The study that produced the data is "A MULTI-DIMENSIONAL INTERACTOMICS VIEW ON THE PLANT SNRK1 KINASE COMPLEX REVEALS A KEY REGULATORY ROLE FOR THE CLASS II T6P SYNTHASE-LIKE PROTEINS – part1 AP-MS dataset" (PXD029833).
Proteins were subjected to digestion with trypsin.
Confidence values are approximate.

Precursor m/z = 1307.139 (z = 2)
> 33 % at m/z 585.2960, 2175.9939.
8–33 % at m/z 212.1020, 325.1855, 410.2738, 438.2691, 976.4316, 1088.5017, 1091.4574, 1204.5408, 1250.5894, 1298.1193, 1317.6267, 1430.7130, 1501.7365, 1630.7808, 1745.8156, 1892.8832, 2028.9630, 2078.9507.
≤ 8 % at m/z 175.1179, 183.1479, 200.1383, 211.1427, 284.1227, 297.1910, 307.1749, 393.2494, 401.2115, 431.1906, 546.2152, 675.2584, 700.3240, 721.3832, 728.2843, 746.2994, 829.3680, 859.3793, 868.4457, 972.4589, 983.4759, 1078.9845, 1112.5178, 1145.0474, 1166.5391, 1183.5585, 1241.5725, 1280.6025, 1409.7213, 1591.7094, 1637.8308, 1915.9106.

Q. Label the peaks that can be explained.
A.
- 175.1179: y1+
- 183.1479: a2+
- 211.1427: b2+
- 212.1020: int(PN)
- 284.1227: int(PGE)
- 297.1910: a3+
- 307.1749: b3-H2O+
- 325.1855: b3+
- 401.2115: y3+
- 410.2738: a4+
- 431.1906: int(PGEF)
- 438.2691: b4+
- 546.2152: int(PGEFD)
- 585.2960: y5+
- 675.2584: int(PGEFDE)
- 700.3240: y6+
- 721.3832: b7+
- 829.3680: y7+
- 868.4457: b8+
- 976.4316: y8+
- 983.4759: b9+
- 1088.5017: y19++
- 1091.4574: y9+
- 1112.5178: b10+
- 1145.0474: y20++
- 1166.5391: b11-NH3+
- 1183.5585: b11+
- 1204.5408: y10+
- 1250.5894: y22++
- 1298.1193: precursor-H2O++
- 1317.6267: y11+
- 1409.7213: b13+
- 1430.7130: y12+
- 1501.7365: y13+
- 1630.7808: y14+
- 1637.8308: b15+
- 1745.8156: y15+
- 1892.8832: y16+
- 2028.9630: b18+
- 2078.9507: y18+
- 2175.9939: y19+

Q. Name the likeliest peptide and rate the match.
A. LPNLPGEFDEALLLDFEDPSPER [almost certain, 99%]

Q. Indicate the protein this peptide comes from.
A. Chorismate synthase (CBE1, Q56YR0), residues 47 to 69; the same sequence is also encoded elsewhere (other genes: 4).

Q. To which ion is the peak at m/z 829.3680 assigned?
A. It is y7+ at m/z 829.3680: the last 7 residues (EDPSPER), charge 1+.